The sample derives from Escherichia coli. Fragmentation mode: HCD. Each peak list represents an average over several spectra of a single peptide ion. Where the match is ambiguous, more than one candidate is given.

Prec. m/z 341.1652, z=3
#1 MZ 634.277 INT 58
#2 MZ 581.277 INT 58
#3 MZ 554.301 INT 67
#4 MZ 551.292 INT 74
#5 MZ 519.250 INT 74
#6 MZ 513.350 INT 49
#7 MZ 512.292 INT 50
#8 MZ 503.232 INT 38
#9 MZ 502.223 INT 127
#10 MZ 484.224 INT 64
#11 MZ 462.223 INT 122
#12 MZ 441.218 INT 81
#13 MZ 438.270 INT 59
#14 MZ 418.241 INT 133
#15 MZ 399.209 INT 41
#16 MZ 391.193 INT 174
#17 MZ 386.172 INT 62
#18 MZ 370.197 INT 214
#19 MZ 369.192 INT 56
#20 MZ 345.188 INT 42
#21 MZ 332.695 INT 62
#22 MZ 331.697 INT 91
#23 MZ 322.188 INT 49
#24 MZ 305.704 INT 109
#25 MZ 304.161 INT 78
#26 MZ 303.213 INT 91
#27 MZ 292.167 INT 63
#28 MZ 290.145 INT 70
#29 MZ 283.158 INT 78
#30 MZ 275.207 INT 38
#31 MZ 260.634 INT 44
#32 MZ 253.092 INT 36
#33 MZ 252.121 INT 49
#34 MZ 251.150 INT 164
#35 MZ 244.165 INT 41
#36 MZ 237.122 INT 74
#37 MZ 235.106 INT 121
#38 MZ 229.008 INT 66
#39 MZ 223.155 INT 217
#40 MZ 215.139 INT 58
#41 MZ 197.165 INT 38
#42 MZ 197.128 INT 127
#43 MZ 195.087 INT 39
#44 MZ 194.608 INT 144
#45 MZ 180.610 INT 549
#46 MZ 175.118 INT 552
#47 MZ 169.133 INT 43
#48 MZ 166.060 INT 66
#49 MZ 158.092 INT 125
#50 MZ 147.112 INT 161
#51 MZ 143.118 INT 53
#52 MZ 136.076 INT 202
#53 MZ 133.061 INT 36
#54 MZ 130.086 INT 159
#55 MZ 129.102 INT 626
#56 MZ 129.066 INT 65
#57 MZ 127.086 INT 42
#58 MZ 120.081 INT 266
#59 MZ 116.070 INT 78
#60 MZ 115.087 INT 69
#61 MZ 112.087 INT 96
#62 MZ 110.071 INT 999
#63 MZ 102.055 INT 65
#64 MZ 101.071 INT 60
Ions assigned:
101.071: immonium Q
102.055: immonium E
110.071: immonium H
112.087: immonium R-NH3
158.092: y1-NH3
175.118: y1
194.608: b3(2+)
223.155: a2
251.150: b2
252.121: b4(2+)
304.161: y2
370.197: b3-H2O
386.172: y6(2+)
391.193: y3
502.223: y4-NH3
503.232: b4
519.250: y4
634.277: y5
Rank 1: HIHDQSER
Match probability: 99%
Other possibilities: nothing close
Modifications: none; Monoisotopic mass: 1020.4737 Da; Explained intensity: 42%; Protein's organism: Escherichia coli; Order not shown by the fragments: H1-I2